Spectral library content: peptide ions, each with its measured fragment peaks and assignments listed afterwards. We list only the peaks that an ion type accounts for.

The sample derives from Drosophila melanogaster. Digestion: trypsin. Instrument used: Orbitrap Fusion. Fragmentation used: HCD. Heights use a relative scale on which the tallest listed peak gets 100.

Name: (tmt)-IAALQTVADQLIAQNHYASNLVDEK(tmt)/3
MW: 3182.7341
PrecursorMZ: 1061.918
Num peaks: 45
224.114 6 internal NH-CO
230.170 100 intact tag
242.150 7 internal LQ
244.093 10 internal DQ
252.109 13 internal NH
273.134 6 internal HY-CO
301.129 11 internal HY
315.130 16 internal ADQ
315.259 27 a1
343.254 43 b1
376.275 49 y1
386.296 6 a2
414.291 43 b2
415.172 7 internal NHY
428.213 6 internal ADQL
451.205 7 internal AQNH
457.333 7 a3
485.328 70 b3
487.307 8 y2-H2O
505.318 94 y2
570.417 6 a4
598.412 61 b4
620.345 53 y3
698.476 7 a5
702.869 7 y10++
719.413 34 y4
726.471 67 b5
809.508 28 b6-H2O
827.519 61 b6
832.498 23 y5
908.577 17 b7-H2O
926.587 42 b7
946.540 20 y6
997.624 26 b8
1033.572 45 y7
1104.609 62 y8
1112.651 48 b9
1240.709 35 b10
1267.672 43 y9
1353.793 22 b11
1404.733 14 y10
1466.876 13 b12
1518.775 8 y11
1519.777 9 y11 iso1
1717.866 7 y13
Estimated confidence: firm, 99%

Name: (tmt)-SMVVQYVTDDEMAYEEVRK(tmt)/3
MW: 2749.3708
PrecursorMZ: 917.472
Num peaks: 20
136.076 14 immonium Y
230.170 100 intact tag
316.226 6 y3++
317.202 30 b1
376.275 33 y1
420.247 8 a2
448.242 28 b2
519.316 9 a3
547.311 42 b3
646.379 31 b4
692.360 9 y9++
692.862 9 y9++ iso1
749.874 7 y10++
750.376 8 y10++ iso1
774.438 34 b5
937.501 16 b6
1008.578 12 a7
1036.570 10 b7
1052.593 6 y6
1123.631 8 y7
Estimated confidence: good, 90%

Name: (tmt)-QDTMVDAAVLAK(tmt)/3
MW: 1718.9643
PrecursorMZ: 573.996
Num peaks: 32
143.118 2 internal AV-CO
159.077 2 internal DA-CO
171.113 1 internal AV
185.165 5 internal VL-CO
187.072 4 internal DA
213.160 2 internal VL
215.103 20 internal VD
230.171 13 intact tag
258.109 3 internal DAA
280.703 1 y3++
286.140 4 internal VDA
346.144 5 internal MVD
358.230 4 b1
376.276 48 y1
447.314 100 y2
473.257 11 b2
542.388 1 y3-H2O
546.311 1 a3
556.295 6 b3-H2O
560.399 72 y3
659.468 18 y4
677.352 4 a4
687.336 4 b4-H2O
705.347 65 b4
730.505 5 y5
776.421 1 a5
804.416 10 b5
919.443 43 b6
990.481 18 b7
1033.524 2 a8
1061.518 19 b8
1160.588 2 b9
Estimated confidence: firm, 99%

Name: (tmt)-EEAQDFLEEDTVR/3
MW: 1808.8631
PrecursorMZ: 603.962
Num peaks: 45
120.081 47 immonium F
158.093 2 y1-NH3
173.129 2 internal TV-CO
175.119 16 y1
199.072 3 internal DT-H2O
201.124 2 internal TV
215.139 3 internal LE-CO
217.082 1 internal DT
227.067 4 internal ED-H2O
230.171 7 intact tag
235.108 6 internal DF-CO
243.134 3 internal LE
244.093 3 internal QD
245.077 1 internal ED
257.161 4 y2-NH3
263.103 2 internal DF
274.188 5 y2
328.115 2 internal EDT-H2O
331.219 2 a1
346.125 2 internal EDT
358.209 2 y3-NH3
359.213 10 b1
375.236 25 y3
460.261 5 a2
473.237 2 y4-NH3
475.168 1 internal EEDT
488.256 34 b2
490.263 16 y4
531.299 5 a3
541.283 4 b3-H2O
559.294 34 b3
601.296 4 y5-H2O
619.306 27 y5
659.358 4 a4
687.353 15 b4
730.339 10 y6-H2O
748.349 51 y6
785.353 7 b5-NH3
802.380 100 b5
861.434 25 y7
921.455 5 a6
932.423 2 b6-NH3
949.449 16 b6
1008.503 5 y8
1123.530 3 y9
Estimated confidence: firm, 99%

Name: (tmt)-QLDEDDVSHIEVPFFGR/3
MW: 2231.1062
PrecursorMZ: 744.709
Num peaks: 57
120.081 6 immonium F
158.093 6 y1-NH3
175.119 15 y1
197.104 15 internal SH-CO
207.088 5 internal SH-H2O
215.114 5 y2-NH3
217.134 12 internal PF-CO
223.156 17 internal HI-CO
225.099 24 internal SH
230.171 18 intact tag
232.141 6 y2
243.134 5 internal IE
245.077 5 internal DE
245.129 17 internal PF
251.151 11 internal HI
324.167 4 internal VSH
330.234 8 a1
338.183 7 internal SHI
358.229 29 b1
360.104 4 internal DED
362.183 20 y3-NH3
379.209 7 y3
380.194 5 internal HIE
392.198 9 internal PFF
449.218 5 internal PFFG
467.227 8 internal SHIE
471.314 20 b2
479.262 4 internal HIEV
526.279 5 y4
551.297 7 y9++
586.341 44 b3
606.305 19 y5-NH3
623.332 84 y5
625.798 12 b9-H2O++
626.299 13 b9-H2O++ iso1
634.803 14 b9++
635.304 15 b9++ iso1
691.345 4 b10++
691.847 5 b10++ iso1
715.384 15 b4
722.401 43 y6
755.867 10 b11++
756.369 15 b11++ iso1
830.412 26 b5
833.433 10 y7-H2O
851.444 78 y7
945.440 100 b6
964.528 50 y8
1016.513 4 a7
1044.508 23 b7
1101.588 9 y9
1102.591 10 y9 iso1
1103.545 5 a8
1113.530 30 b8-H2O
1131.540 35 b8
1188.620 7 y10
1189.623 9 y10 iso1
Estimated confidence: firm, 99%